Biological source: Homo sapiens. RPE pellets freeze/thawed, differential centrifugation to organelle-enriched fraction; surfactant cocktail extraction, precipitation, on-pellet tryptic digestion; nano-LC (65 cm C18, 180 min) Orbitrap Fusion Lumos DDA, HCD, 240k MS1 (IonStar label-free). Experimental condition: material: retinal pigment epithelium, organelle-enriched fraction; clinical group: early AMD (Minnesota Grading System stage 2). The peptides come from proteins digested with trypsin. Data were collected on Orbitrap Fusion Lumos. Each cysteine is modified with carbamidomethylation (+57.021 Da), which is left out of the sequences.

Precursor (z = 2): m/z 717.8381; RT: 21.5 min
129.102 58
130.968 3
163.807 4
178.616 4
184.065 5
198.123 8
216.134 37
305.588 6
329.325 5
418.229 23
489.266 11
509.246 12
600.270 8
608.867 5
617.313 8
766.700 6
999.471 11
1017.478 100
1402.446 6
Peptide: KSSWQGENQSQR (60%)
Precursor neutral mass: 1433.662 Da
Peak assignments:
216.134,b2
617.313,b5
198.123,b2-H2O
600.270,b5-NH3